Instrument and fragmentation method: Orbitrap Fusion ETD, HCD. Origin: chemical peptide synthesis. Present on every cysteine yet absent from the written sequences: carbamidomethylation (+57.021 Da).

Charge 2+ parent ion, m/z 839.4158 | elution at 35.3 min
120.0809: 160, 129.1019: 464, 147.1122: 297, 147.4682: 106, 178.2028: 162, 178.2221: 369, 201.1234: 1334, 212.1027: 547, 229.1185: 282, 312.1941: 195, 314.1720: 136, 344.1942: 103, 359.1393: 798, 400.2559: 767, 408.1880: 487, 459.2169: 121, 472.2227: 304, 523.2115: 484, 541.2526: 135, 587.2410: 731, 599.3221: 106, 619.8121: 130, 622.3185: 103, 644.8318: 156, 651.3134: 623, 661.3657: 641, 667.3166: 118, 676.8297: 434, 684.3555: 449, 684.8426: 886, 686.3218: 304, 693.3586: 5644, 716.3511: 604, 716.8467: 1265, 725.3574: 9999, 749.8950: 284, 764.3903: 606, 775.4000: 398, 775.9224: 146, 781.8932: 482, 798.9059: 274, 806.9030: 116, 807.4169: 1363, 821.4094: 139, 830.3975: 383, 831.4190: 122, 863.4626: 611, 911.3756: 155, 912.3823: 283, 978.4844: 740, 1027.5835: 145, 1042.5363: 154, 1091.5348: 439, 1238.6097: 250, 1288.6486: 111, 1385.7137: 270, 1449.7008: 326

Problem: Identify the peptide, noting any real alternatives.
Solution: DIPNM(ox)LDVLKDM(ox)NK
Conf.: confident, 99%

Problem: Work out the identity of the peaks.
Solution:
- y1, 147.1122
- y3, 408.1880
- y4, 523.2115
- y5, 651.3134
- y6, 764.3903
- y7, 863.4626
- y8, 978.4844
- y10, 1238.6097
- y10^2, 619.8121
- y11^2, 676.8297
- y12, 1449.7008
- y12^2, 725.3574
- y13^2, 781.8932
- b2, 229.1185
- b5, 587.2410
- y1-H2O, 129.1019
- y3-CH4SO, 344.1942
- y4-CH4SO, 459.2169
- y9-CH4SO, 1027.5835
- y11-CH4SO, 1288.6486
- y11-CH4SO^2, 644.8318
- y12-CH4SO, 1385.7137
- y12-CH4SO^2, 693.3586
- y12-H2O^2, 716.3511
- y12-NH3^2, 716.8467
- y13-CH4SO^2, 749.8950
- a2, 201.1234
- parent-CH4SO^2, 807.4169
- parent-H2O^2, 830.3975
- PN internal, 212.1027
- PNM(ox) internal, 359.1393
- IPNM(ox) internal, 472.2227
- PNM(ox)LDV internal, 686.3218

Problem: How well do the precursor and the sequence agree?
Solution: +3.4 ppm, based on a calculated m/z of 839.4129.